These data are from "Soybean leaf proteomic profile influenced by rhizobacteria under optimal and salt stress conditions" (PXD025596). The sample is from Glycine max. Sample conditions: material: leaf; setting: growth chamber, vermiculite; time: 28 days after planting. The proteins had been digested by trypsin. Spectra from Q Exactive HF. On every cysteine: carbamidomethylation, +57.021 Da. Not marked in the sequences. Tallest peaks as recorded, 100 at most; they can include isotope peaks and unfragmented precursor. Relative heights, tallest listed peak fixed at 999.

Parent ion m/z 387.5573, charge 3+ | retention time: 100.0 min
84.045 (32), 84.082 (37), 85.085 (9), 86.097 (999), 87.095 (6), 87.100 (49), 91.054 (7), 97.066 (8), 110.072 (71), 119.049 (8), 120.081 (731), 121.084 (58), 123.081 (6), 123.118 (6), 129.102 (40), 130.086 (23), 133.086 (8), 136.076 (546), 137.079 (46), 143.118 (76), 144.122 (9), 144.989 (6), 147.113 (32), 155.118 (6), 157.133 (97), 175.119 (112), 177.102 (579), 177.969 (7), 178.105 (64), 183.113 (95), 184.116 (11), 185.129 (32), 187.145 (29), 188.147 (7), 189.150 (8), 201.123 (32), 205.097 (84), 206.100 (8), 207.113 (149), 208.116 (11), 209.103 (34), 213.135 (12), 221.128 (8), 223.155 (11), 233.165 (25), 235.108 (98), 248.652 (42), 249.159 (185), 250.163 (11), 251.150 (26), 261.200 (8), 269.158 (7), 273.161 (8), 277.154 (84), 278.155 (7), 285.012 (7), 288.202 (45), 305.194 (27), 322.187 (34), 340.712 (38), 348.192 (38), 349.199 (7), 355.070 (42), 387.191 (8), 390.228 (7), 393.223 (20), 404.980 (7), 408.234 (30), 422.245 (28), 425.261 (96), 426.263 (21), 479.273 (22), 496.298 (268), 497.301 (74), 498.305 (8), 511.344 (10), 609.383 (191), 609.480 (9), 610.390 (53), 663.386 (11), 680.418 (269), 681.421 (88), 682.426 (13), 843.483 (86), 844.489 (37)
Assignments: 86.097 = Imm-L/I, 87.100 = Imm-L/I isotope, 110.072 = Imm-H, 120.081 = Imm-F, 121.084 = Imm-F isotope, 136.076 = Imm-Y, 137.079 = Imm-Y isotope, 157.133 = internal-AI-CO, 175.119 = y1, 177.102 = a2, 178.105 = a2 isotope, 185.129 = internal-AI, 205.097 = b2, 206.100 = b2 isotope, 207.113 = internal-YA-CO, 208.116 = internal-YA-CO isotope, 209.103 = internal-AH, 213.135 = y3++, 223.155 = internal-HI-CO, 235.108 = internal-YA, 248.652 = y4++, 249.159 = internal-IY-CO, 250.163 = internal-IY-CO isotope, 251.150 = internal-HI, 277.154 = internal-IY, 278.155 = internal-IY isotope, 288.202 = y2, 305.194 = y5++, 322.187 = internal-IAH, 340.712 = y6++, 348.192 = internal-IYA, 349.199 = internal-IYA isotope, 393.223 = internal-AIAH, 408.234 = y3-NH3, 422.245 = y7++, 425.261 = y3, 426.263 = y3 isotope, 479.273 = y4-NH3, 496.298 = y4, 497.301 = y4 isotope, 498.305 = y4 2nd isotope, 609.383 = y5, 610.390 = y5 isotope, 663.386 = y6-NH3, 680.418 = y6, 681.421 = y6 isotope, 682.426 = y6 2nd isotope, 843.483 = y7, 844.489 = y7 isotope
Plausible peptides:
1. GFIYAIAHIR: high
PTMs: none | Formula: C56H85N15O12 | Theoretical neutral mass: 1159.6502 Da | Share of listed intensity explained: 90% | Bond coverage: 8 of 9 | From protein: Prolyl endopeptidase (LOC100820540, I1NF29) | Taxon: Glycine max | Observed mass: 1159.650 Da